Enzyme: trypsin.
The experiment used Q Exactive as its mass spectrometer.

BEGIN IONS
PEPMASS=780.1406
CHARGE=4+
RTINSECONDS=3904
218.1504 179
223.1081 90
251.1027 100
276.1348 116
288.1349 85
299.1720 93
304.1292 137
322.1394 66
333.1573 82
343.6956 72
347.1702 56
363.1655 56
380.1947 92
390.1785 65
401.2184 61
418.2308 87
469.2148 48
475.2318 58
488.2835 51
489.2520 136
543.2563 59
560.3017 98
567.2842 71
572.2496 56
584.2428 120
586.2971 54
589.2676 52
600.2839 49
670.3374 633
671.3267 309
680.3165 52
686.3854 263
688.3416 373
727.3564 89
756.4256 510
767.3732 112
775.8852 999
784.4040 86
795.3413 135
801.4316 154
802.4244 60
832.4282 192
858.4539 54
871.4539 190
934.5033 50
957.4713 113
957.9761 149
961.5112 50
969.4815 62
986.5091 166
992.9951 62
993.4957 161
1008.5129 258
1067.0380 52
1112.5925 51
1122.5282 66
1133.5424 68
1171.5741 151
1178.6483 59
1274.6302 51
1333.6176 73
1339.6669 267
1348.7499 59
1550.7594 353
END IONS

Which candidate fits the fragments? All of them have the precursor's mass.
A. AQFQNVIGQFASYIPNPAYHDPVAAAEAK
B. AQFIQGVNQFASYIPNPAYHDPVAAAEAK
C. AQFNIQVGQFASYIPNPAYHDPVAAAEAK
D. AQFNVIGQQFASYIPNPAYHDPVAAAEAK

Selected: A, AQFQNVIGQFASYIPNPAYHDPVAAAEAK.

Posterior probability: 0.99
Fragment matches: 218.1504 [y2]; 223.1081 [int. SY-CO]; 251.1027 [int. SY]; 276.1348 [int. QF]; 299.1720 [int. IGQ]; 304.1292 [int. ASY-H2O]; 322.1394 [int. ASY]; 333.1573 [int. GQF]; 347.1702 [b3]; 380.1947 [int. PNPA]; 390.1785 [int. FQN]; 418.2308 [y4]; 475.2318 [b4]; 543.2563 [int. PNPAY]; 560.3017 [y6]; 572.2496 [b5-NH3]; 586.2971 [y11++]; 589.2676 [b5]; 670.3374 [y13++]; 680.3165 [int. PNPAYH]; 688.3416 [b6]; 727.3564 [y14++]; 756.4256 [y8]; 767.3732 [y15-NH3++]; 775.8852 [y15++]; 784.4040 [b7-NH3]; 801.4316 [b7]; 832.4282 [y16++]; 858.4539 [b8]; 871.4539 [y9]; 957.4713 [y18++]; 957.9761 [y18++ iso1]; 969.4815 [b9-NH3]; 986.5091 [b9]; 992.9951 [y19++]; 1008.5129 [y10]; 1171.5741 [y11]; 1274.6302 [b12-NH3]; 1339.6669 [y13]; 1550.7594 [y15]